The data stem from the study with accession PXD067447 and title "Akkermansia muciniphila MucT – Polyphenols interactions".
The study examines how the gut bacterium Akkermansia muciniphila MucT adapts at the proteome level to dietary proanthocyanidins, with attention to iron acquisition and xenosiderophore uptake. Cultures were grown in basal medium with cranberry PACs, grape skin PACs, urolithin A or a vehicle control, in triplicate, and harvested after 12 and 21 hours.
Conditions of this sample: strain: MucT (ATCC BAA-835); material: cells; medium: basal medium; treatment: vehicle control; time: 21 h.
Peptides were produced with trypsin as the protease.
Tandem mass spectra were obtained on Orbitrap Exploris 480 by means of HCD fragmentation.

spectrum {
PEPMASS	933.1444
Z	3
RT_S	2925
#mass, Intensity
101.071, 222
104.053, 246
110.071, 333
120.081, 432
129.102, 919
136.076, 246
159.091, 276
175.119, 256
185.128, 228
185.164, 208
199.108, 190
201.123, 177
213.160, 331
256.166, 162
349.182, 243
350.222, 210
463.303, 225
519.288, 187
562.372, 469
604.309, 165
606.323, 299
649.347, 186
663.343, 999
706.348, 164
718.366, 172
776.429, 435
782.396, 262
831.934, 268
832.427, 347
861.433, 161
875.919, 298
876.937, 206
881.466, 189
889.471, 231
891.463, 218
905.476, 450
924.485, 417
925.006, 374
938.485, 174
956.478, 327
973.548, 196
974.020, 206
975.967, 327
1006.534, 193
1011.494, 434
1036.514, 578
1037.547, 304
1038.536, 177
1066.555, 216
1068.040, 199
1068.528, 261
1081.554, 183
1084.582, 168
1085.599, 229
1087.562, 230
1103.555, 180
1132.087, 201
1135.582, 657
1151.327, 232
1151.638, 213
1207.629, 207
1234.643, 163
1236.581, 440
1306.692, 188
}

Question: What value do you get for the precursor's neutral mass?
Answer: M = (m/z − 1.00728) × 3 = 2796.411 Da.

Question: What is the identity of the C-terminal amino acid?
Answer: The residue is arginine (R).

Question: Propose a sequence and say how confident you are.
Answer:
  IVHLVPSMESGGVEQVVMELGSGLSSR [firm, 99%]

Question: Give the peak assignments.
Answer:
663.343,y7
1135.582,y11
1036.514,y10
562.372,b5
905.476,y9
776.429,y8
1011.494,b19 2+
110.071,immonium H
213.160,b2
606.323,y6
831.934,b16 2+
782.396,b15 2+
175.119,y1
104.053,immonium M
349.182,y3
1087.562,b21-H2O 2+
463.303,b4
101.071,immonium Q
350.222,b3
185.164,a2
1207.629,b12
1068.040,b20 2+
1006.534,b9
881.466,b17 2+
1306.692,b13
519.288,y5
201.123,internal-LS
938.485,b18-NH3 2+
718.366,b14 2+
604.309,b12 2+
1234.643,y12

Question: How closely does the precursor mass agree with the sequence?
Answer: The m/z calculates to 933.1456, so the error is -1.3 ppm.

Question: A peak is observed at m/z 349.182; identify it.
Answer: That's y3 at m/z 349.182, in other words the last 3 residues (SSR), charge 1+.

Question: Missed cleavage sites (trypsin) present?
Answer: It has none.

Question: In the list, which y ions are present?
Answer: y1, y3, y5, y6, y7, y8, y9, y10, y11 and y12.